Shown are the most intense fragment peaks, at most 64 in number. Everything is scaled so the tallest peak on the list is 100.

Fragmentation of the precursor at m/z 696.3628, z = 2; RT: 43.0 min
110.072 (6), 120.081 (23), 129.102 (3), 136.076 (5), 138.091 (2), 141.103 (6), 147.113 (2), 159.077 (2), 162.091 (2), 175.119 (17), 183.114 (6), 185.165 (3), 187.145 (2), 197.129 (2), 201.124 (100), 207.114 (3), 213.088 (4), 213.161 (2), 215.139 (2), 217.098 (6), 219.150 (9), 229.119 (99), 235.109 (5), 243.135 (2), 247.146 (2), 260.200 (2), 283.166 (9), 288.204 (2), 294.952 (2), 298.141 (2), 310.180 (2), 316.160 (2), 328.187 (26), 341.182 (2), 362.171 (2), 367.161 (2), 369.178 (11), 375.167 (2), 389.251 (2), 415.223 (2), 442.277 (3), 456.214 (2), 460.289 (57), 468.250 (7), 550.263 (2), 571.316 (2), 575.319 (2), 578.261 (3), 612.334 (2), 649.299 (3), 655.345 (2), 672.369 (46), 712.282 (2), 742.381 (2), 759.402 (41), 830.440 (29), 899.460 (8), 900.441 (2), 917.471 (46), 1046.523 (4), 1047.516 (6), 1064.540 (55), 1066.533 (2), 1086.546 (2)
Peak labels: 175.119 = y1 +R; 288.204 = y2 +I; 389.251 = y3 +T; 460.289 = y4 +A; 575.319 = y5 +D; 672.369 = y6 +P; 759.402 = y7 +S; 830.440 = y8 +A; 917.471 = y9 +S; 1064.540 = y10 +F; 229.119 = b2 +DL; 328.187 = b3 +V; 442.277 = y4-H2O; 655.345 = y6-NH3; 742.381 = y7-NH3; 899.460 = y9-H2O; 900.441 = y9-NH3; 1046.523 = y10-H2O; 1047.516 = y10-NH3; 310.180 = b3-H2O; 201.124 = a2; 159.077 = internal SA; 185.165 = internal LV-CO; 187.145 = internal TI-CO; 197.129 = internal TI-H2O; 207.114 = internal FS-CO; 213.088 = internal PD; 213.161 = internal LV; 215.139 = internal TI; 217.098 = internal FS-H2O; 219.150 = internal VF-CO; 235.109 = internal FS; 247.146 = internal VF; 120.081 = immonium F
Sequences that fit:
1) DLVFSASPDATIR (prob. 0.99)
Chemical formula: C61H98N16O21
Bonds covered: 11 of 12
Protein match: Pre-mRNA-processing factor 19 (PRPF19, Q9UMS4)
Organism: Homo sapiens
Neutral mass: 1390.711 Da

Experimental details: Species of origin: Homo sapiens. Fragmentation technique: HCD.